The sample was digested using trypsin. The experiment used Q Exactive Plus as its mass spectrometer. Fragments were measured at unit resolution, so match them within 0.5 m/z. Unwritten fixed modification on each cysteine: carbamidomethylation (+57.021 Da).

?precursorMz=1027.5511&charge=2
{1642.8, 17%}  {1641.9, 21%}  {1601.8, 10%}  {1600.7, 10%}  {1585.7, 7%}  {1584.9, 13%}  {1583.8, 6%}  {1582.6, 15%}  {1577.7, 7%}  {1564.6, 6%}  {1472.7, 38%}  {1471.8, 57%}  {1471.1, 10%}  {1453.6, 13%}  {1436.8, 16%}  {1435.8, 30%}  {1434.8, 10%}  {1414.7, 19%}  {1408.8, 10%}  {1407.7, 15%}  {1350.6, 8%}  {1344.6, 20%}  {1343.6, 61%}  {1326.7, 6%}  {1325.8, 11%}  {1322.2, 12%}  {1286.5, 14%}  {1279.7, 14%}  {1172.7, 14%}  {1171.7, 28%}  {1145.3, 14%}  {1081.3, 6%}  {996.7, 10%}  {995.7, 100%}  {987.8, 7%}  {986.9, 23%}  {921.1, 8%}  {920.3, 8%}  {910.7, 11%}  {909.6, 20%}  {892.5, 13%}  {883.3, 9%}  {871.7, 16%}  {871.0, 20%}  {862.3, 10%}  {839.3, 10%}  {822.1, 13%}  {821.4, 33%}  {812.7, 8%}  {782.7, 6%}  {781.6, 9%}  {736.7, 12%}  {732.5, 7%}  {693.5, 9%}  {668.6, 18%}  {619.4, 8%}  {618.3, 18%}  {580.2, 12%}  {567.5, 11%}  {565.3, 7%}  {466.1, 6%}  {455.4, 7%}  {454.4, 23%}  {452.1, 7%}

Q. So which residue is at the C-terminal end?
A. Lysine (K)

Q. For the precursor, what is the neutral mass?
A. 2053.088 Da; that is (m/z − 1.00728) times 2.

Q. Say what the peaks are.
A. y4 at 454.4, y5 +I at 567.5, y6 +T at 668.6, y7 +L at 781.6, y8 +Q at 909.6, y10 +M[Oxidation]D at 1171.7, y11 +D at 1286.5, y12 +G at 1343.6, y13 +A at 1414.7, y14 +G at 1471.8, y14++ at 736.7, y15 +L at 1584.9, y16 +G at 1641.9, y16++ at 821.4, y17++ +V at 871.0, y18++ +V at 920.3, b10 at 883.3, b16 at 1600.7, y8-NH3 at 892.5, y12-H2O at 1325.8, b6-H2O at 565.3, b8-H2O at 693.5, y4 iso1 at 455.4, y7 iso1 at 782.7, y8 iso1 at 910.7, y10 iso1 at 1172.7, y12 iso1 at 1344.6, y14 iso1 at 1472.7, b16 iso1 at 1601.8, y16 iso1 at 1642.8

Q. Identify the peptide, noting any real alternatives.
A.
1. ITVVGLGAGDM[Oxidation]DQLTIGIHK (very strong)

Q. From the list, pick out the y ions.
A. y4, y5, y6, y7, y8, y10, y11, y12, y13, y14, y15, y16, y17 and y18.

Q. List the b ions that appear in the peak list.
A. b10 and b16.

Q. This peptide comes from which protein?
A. Uncharacterized protein YabN (yabN, P37556), residues 5 to 24.

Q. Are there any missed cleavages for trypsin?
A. No missed sites.